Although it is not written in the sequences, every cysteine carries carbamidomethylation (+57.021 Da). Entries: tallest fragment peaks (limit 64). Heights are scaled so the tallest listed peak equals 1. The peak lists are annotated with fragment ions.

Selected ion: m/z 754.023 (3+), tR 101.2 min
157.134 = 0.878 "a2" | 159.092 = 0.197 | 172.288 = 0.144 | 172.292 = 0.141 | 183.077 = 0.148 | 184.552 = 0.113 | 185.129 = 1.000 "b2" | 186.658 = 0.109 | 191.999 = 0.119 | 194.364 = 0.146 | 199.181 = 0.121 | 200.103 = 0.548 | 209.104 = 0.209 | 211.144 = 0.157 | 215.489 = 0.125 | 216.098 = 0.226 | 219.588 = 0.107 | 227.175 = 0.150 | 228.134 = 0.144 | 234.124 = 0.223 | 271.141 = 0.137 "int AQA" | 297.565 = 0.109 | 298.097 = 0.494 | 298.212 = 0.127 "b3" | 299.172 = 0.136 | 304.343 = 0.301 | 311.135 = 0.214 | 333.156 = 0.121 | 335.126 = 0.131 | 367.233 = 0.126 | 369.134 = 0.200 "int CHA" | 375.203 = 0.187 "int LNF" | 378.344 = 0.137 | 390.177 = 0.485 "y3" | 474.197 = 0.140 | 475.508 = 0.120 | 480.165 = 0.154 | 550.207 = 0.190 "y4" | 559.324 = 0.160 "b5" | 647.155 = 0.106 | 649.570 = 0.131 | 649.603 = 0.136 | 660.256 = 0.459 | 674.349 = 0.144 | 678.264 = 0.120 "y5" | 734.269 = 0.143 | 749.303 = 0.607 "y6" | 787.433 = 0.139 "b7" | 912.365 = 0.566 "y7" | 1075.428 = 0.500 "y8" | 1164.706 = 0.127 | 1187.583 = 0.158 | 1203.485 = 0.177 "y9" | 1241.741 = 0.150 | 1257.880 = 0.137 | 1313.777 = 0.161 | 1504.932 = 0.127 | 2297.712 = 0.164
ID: ALLNFVEAQAQYYAQCHAY, probability 99%
PTMs: only the fixed ones | Molecular formula: C103H146N26O30S | Cleavages seen: 11 of 18 | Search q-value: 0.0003 | Specificity: one end was not made by the enzyme | Order not shown by the fragments: A1-L2, N4-F5, V6-E7, A8-A10, H17-Y19

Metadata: Digestion of the proteins employed trypsin. Spectra from Q Exactive.